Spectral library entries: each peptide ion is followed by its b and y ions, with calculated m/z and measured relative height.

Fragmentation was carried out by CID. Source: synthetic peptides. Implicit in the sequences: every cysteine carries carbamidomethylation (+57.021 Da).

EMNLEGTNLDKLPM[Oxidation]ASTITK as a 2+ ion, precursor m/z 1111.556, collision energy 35
mz[361.245] = 6 y3
mz[375.133] = 3 b3
mz[462.292] = 12 y4
mz[488.217] = 6 b4
mz[549.324] = 15 y5
mz[610.831] = 1 y11^2+
mz[617.260] = 10 b5
mz[620.361] = 9 y6
mz[674.281] = 1 b6
mz[724.395] = 7 y13^2+
mz[728.361] = 13 b13^2+
mz[767.397] = 1 y7
mz[774.919] = 3 y14^2+
mz[775.329] = 4 b7
mz[801.879] = 32 b14^2+
mz[803.429] = 28 y15^2+
mz[837.397] = 6 b15^2+
mz[864.450] = 100 y8
mz[889.372] = 7 b8
mz[924.493] = 10 y17^2+
mz[931.437] = 7 b17^2+
mz[977.534] = 31 y9
mz[981.514] = 18 y18^2+
mz[987.979] = 7 b18^2+
mz[1002.456] = 13 b9
mz[1047.035] = 15 y19^2+
mz[1105.629] = 6 y10
mz[1117.483] = 9 b10
mz[1220.656] = 13 y11
mz[1245.578] = 13 b11
mz[1333.740] = 15 y12
mz[1358.662] = 74 b12
mz[1447.782] = 13 y13
mz[1548.830] = 6 y14
mz[1602.750] = 3 b14
mz[1605.852] = 16 y15
mz[1673.787] = 4 b15
mz[1734.894] = 3 y16
mz[1760.819] = 6 b16
mz[1847.978] = 1 y17
mz[1861.867] = 3 b17
mz[1974.951] = 6 b18

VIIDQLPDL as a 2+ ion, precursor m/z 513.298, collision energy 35
mz[213.160] = 15 b2
mz[247.129] = 5 y2
mz[326.244] = 9 b3
mz[344.182] = 100 y3
mz[441.271] = 6 b4
mz[457.266] = 65 y4
mz[569.329] = 53 b5
mz[585.324] = 3 y5
mz[682.413] = 96 b6
mz[700.351] = 9 y6
mz[779.466] = 28 b7
mz[813.435] = 12 y7
mz[894.493] = 31 b8

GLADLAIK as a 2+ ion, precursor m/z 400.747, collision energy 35
mz[147.113] = 3 y1
mz[171.113] = 27 b2
mz[242.150] = 5 b3
mz[260.197] = 3 y2
mz[315.695] = 1 y6^2+
mz[331.234] = 2 y3
mz[357.177] = 1 b4
mz[444.318] = 2 y4
mz[470.261] = 2 b5
mz[541.298] = 3 b6
mz[559.345] = 11 y5
mz[630.382] = 100 y6
mz[654.382] = 7 b7

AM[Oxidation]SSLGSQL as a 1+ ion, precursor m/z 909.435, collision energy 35
mz[306.112] = 3 b3
mz[347.193] = 1 y3
mz[393.144] = 2 b4
mz[404.214] = 4 y4
mz[506.228] = 19 b5
mz[517.298] = 24 y5
mz[563.249] = 9 b6
mz[604.330] = 20 y6
mz[650.281] = 24 b7
mz[691.362] = 44 y7
mz[778.340] = 100 b8
mz[838.398] = 6 y8